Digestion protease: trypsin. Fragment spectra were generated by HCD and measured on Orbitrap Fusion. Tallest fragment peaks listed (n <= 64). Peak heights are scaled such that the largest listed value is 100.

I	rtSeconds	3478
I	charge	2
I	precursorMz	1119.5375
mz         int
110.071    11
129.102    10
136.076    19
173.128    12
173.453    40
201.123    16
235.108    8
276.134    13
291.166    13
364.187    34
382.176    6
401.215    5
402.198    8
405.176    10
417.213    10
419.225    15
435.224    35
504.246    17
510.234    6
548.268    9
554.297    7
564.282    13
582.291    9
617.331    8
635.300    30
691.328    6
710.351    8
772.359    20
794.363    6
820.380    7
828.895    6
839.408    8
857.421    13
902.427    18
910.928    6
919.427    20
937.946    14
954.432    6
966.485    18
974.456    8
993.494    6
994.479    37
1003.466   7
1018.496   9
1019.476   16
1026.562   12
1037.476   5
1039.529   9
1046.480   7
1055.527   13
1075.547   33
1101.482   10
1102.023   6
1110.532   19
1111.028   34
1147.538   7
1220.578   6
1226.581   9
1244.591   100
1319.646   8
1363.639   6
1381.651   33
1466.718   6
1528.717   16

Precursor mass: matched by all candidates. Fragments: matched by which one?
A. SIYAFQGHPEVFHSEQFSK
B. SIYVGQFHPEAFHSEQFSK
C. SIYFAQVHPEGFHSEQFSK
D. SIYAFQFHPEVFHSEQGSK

Pick D, SIYAFQFHPEVFHSEQGSK. Matched b and y ions per candidate: 11 for A, 5 for B, 9 for C and 28 for D.

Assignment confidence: 99%
Assigned peaks:
| m/z | ion |
|---|---|
| 291.166 | y3+ |
| 419.225 | y4+ |
| 548.268 | y5+ |
| 635.300 | y6+ |
| 772.359 | y7+ |
| 919.427 | y8+ |
| 1018.496 | y9+ |
| 1147.538 | y10+ |
| 1244.591 | y11+ |
| 1381.651 | y12+ |
| 691.328 | y12++ |
| 1528.717 | y13+ |
| 828.895 | y14++ |
| 902.427 | y15++ |
| 937.946 | y16++ |
| 1019.476 | y17++ |
| 201.123 | b2+ |
| 364.187 | b3+ |
| 435.224 | b4+ |
| 582.291 | b5+ |
| 710.351 | b6+ |
| 857.421 | b7+ |
| 994.479 | b8+ |
| 1220.578 | b10+ |
| 1319.646 | b11+ |
| 1466.718 | b12+ |
| 974.456 | b16++ |
| 1046.480 | b18++ |
| 129.102 | y1-H2O+ |
| 401.215 | y4-H2O+ |
| 402.198 | y4-NH3+ |
| 1226.581 | y11-H2O+ |
| 1363.639 | y12-H2O+ |
| 820.380 | y14-NH3++ |
| 417.213 | b4-H2O+ |
| 564.282 | b5-H2O+ |
| 839.408 | b7-H2O+ |
| 1037.476 | b18-H2O++ |
| 173.128 | a2+ |
| 554.297 | a5+ |
| 966.485 | a8+ |
| 1110.532 | parent-H2O++ |
| 1111.028 | parent-NH3++ |
| 235.108 | internal YA |
| 276.134 | internal FQ |
| 382.176 | internal YAF |
| 510.234 | internal YAFQ |
| 110.071 | immonium H |
| 136.076 | immonium Y |